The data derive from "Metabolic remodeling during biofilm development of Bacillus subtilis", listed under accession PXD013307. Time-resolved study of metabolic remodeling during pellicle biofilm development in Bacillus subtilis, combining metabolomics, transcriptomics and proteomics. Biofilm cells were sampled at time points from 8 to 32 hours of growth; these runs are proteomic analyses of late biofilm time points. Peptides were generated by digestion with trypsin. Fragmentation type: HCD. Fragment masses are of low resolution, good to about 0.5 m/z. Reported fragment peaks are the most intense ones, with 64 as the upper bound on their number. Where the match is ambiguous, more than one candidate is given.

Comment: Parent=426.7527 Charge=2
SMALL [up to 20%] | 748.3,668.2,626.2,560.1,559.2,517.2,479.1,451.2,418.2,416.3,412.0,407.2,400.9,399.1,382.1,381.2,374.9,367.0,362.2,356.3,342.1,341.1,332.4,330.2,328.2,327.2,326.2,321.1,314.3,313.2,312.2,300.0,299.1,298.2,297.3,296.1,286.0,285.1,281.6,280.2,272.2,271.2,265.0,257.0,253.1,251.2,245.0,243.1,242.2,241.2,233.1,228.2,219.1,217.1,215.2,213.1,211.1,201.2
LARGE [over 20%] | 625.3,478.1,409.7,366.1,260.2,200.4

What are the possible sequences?
1. NIFAFIK (0.90)

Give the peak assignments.
y2 = 260.2; y3 = 407.2; y4 = 478.1; y5 = 625.3; y5(2+) = 313.2; b2 = 228.2; y2-NH3 = 243.1; b2-NH3 = 211.1; y4+i = 479.1; y5+i = 626.2